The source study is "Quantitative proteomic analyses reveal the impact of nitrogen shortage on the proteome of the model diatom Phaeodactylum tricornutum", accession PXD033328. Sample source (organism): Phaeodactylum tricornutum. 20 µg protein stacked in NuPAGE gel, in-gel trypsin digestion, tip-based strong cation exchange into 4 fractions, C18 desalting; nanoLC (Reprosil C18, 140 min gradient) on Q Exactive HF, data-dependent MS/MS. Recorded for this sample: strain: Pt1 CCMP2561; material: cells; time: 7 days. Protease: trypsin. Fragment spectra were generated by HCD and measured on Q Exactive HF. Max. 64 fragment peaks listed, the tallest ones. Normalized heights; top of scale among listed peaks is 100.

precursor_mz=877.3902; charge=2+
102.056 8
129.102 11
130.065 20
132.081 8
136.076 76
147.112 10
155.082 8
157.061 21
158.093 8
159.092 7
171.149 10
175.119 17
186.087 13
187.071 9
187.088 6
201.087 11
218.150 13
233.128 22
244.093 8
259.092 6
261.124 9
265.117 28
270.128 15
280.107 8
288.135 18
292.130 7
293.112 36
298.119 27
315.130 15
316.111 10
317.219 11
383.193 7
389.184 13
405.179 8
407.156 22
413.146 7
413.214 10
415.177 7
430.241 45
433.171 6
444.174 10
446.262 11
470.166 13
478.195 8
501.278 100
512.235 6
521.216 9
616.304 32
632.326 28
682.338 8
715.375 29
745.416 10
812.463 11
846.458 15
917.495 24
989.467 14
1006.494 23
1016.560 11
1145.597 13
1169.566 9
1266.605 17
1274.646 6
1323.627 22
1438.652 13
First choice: EWDGPYQYVDAPTGR
Posterior probability: 99%
Elemental formula: C79H108N20O26
Monoisotopic mass: 1752.7744 Da
Share of listed intensity explained: 55%
Bonds covered: 10 of 14
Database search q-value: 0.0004
Taxon: Phaeodactylum tricornutum
Stretches of unproven order: E1-W2, Q7-Y8, P12-G14
Ions assigned:
102.056 8 a1
129.102 11 none
130.065 20 none
132.081 8 none
136.076 76 imm(Y)
147.112 10 none
155.082 8 int(GP)
157.061 21 none
158.093 8 y1-NH3
159.092 7 imm(W)
171.149 10 none
175.119 17 y1
186.087 13 none
187.071 9 int(DA)
187.088 6 none
201.087 11 none
218.150 13 none
233.128 22 int(PY-CO)
244.093 8 none
259.092 6 none
261.124 9 int(PY)
265.117 28 none
270.128 15 none
280.107 8 none
288.135 18 a2
292.130 7 int(YQ)
293.112 36 none
298.119 27 b2-H2O
315.130 15 none
316.111 10 none
317.219 11 none
383.193 7 int(VDAP)
389.184 13 int(PYQ)
405.179 8 none
407.156 22 none
413.146 7 b3-H2O
413.214 10 y4-NH3
415.177 7 none
430.241 45 y4
433.171 6 int(DGPY)
444.174 10 none
446.262 11 none
470.166 13 b4-H2O
478.195 8 none
501.278 100 y5
512.235 6 none
521.216 9 none
616.304 32 y6
632.326 28 none
682.338 8 none
715.375 29 y7
745.416 10 none
812.463 11 none
846.458 15 none
917.495 24 none
989.467 14 y9-NH3
1006.494 23 y9
1016.560 11 none
1145.597 13 none
1169.566 9 y10
1266.605 17 y11
1274.646 6 none
1323.627 22 y12
1438.652 13 y13
Further peaks fit a co-eluting peptide: YENAEEVATIGEEVAK (2+, m/z 876.42): y1 147.112, y2 218.150, b2 293.112, y3 317.219, b3 407.156, y4 446.262, b4 478.195, y6 632.326, y8 846.458, y9 917.495, y10 1016.560, y11 1145.597, y12 1274.646